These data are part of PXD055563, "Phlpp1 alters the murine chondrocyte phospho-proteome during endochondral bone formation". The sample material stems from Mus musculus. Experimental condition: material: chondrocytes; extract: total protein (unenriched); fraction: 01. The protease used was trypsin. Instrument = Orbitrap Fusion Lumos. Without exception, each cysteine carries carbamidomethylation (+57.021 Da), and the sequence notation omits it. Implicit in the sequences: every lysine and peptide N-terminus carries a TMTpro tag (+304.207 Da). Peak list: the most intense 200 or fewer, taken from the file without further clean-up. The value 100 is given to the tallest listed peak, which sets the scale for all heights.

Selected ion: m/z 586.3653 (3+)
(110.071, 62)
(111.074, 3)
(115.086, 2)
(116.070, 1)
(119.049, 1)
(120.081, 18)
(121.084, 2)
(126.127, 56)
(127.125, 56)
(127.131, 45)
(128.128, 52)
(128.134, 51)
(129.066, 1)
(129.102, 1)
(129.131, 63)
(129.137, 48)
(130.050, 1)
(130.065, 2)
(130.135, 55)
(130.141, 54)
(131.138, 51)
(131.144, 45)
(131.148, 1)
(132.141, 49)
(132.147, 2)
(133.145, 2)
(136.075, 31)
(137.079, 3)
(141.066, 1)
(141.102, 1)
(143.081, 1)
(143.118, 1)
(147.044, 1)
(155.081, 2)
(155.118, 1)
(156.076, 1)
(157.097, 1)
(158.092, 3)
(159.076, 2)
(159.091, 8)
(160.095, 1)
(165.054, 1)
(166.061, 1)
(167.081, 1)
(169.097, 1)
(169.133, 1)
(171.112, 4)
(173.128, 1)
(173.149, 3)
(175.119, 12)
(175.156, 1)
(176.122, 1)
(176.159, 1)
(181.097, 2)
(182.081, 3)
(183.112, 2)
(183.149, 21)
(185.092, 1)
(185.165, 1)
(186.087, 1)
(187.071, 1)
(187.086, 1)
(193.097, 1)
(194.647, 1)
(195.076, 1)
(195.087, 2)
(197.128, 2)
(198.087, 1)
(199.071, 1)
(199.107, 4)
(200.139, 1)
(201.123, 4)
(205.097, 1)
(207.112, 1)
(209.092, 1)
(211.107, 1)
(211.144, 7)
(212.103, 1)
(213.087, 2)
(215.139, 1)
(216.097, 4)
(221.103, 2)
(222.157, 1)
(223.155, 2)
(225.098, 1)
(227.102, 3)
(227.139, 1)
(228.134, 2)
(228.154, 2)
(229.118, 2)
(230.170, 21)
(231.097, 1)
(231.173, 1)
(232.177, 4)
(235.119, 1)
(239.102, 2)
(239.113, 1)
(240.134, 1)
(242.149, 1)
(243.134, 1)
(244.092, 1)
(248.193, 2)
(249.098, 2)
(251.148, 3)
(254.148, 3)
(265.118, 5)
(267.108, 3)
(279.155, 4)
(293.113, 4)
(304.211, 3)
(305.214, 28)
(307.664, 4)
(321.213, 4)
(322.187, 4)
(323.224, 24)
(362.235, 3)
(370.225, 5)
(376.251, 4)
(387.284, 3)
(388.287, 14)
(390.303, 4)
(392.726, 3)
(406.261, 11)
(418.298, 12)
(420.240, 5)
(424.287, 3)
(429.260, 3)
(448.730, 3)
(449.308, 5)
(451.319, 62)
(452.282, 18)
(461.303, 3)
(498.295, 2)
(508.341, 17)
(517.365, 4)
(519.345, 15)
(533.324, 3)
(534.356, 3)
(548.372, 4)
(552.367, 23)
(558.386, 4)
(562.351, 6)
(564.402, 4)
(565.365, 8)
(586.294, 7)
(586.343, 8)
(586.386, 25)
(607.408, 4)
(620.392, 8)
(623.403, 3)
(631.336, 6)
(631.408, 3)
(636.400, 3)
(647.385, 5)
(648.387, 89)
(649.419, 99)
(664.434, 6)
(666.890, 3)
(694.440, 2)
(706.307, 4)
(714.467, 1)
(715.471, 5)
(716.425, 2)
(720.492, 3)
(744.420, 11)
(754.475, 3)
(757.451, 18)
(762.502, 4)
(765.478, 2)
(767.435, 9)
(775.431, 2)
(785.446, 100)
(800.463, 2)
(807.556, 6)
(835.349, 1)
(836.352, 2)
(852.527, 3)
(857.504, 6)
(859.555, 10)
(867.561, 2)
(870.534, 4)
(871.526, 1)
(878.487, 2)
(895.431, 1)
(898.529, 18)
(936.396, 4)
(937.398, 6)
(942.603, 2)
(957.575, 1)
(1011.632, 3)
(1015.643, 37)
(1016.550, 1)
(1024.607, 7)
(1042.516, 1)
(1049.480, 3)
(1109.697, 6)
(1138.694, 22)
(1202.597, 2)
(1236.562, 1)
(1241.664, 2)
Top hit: TLEHLPIPTK
Estimated confidence: 99%
Other possibilities: none in contention
Formula: C69[13C]14H139N15[15N]4O21
Monoisotopic mass: 1756.0744 Da
Mass error: -0.2 ppm
Share of listed intensity explained: 67%
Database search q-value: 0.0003
Protein: Histone-lysine N-methyltransferase SETD2 (Setd2, E9Q5F9)
Taxon: Mus musculus
Measured neutral mass: 1756.074 Da
Annotation: 451.319 y1, 552.367 y2, 649.419 y3, 762.502 y4, 859.555 y5, 1109.697 y7, 406.261 b1, 519.345 b2, 648.387 b3, 785.446 b4, 898.529 b5, 498.295 b6^2, 534.356 y2-H2O, 631.408 y3-H2O, 767.435 b4-H2O, 620.392 a3, 757.451 a4, 870.534 a5, 171.112 internal PT-CO, 181.097 internal PT-H2O, 183.149 internal LP-CO, 199.107 internal PT, 211.144 internal LP, 215.139 internal LE-CO, 223.155 internal HL-CO, 239.113 internal EH-CO, 243.134 internal LE, 249.098 internal EH-H2O, 251.148 internal HL, 267.108 internal EH, 110.071 imm. H, 305.214 tag ion, 126.127 reporter, 127.125 reporter, 127.131 reporter, 128.128 reporter, 128.134 reporter, 129.131 reporter, 129.137 reporter, 130.135 reporter, 130.141 reporter, 131.138 reporter, 131.144 reporter, 131.148 reporter, 132.141 reporter, 132.147 reporter, 133.145 reporter, 111.074 imm. H M+1